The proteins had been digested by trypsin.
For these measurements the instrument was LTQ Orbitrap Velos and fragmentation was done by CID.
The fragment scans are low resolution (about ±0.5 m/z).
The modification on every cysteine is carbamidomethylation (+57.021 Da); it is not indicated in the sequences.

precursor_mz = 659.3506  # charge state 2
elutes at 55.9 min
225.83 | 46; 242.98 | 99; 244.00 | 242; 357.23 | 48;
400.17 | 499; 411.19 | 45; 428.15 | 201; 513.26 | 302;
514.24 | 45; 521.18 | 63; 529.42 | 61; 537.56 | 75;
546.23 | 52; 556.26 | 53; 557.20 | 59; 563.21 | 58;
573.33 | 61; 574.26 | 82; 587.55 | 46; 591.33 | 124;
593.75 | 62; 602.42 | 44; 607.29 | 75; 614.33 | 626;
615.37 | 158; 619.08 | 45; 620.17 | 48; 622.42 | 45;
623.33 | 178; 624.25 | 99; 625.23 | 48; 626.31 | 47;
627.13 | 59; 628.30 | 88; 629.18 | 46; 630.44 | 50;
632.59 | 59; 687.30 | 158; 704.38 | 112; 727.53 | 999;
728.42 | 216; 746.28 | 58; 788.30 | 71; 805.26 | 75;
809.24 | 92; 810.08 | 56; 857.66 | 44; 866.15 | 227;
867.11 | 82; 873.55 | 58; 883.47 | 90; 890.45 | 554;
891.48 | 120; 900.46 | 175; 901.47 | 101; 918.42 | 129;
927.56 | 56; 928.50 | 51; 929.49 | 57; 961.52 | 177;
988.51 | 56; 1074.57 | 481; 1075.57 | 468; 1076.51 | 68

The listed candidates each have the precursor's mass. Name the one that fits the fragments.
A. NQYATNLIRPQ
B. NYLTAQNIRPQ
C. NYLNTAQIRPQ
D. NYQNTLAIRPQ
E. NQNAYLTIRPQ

NQNAYLTIRPQ (E).

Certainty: 0.99
Peak identities: 244.00: y2; 400.17: y3; 513.26: y4; 614.33: y5; 727.53: y6; 890.45: y7; 961.52: y8; 1075.57: y9; 602.42: y10^2; 242.98: b2; 357.23: b3; 428.15: b4; 591.33: b5; 704.38: b6; 805.26: b7; 918.42: b8; 1074.57: b9; 873.55: y7-NH3; 411.19: b4-NH3; 573.33: b5-H2O; 574.26: b5-NH3; 687.30: b6-NH3; 788.30: b7-NH3; 900.46: b8-H2O; 563.21: a5; 514.24: y4 13C; 615.37: y5 13C; 728.42: y6 13C; 891.48: y7 13C; 901.47: b8-H2O 13C; 1076.51: y9 13C